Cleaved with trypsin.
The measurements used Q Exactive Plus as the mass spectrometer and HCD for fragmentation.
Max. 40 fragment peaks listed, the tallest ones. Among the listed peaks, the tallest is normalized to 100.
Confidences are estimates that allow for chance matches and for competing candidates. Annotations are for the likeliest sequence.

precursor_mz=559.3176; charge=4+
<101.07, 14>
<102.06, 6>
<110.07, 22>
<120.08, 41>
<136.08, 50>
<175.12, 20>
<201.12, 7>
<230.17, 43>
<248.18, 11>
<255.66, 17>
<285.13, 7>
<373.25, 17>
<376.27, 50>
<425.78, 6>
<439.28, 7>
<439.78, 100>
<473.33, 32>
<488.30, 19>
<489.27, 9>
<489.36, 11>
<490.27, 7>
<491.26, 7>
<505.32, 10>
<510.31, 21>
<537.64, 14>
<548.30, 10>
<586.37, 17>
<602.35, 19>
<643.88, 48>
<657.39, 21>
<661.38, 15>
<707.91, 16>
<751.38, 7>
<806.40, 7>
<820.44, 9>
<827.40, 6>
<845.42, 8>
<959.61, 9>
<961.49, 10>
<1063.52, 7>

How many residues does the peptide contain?
Residue count: 15.

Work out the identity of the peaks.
[(175.12, "y1 +R"), (373.25, "y3 +VV"), (510.31, "y4 +H"), (255.66, "y4++"), (657.39, "y5 +F"), (820.44, "y6 +Y"), (1063.52, "y8 +DQ"), (439.78, "b4++"), (488.30, "b5++ +P"), (586.37, "b7++ +PV"), (643.88, "b8++ +D"), (707.91, "b9++ +Q"), (285.13, "FH internal"), (101.07, "immonium Q"), (110.07, "immonium H"), (120.08, "immonium F"), (136.08, "immonium Y"), (230.17, "whole tag")]

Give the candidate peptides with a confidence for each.
(+229.16)-K(+229.16)FSGPPVDQYFHVVR
Conf.: near certain

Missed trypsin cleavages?
Missed sites: 1, after K1.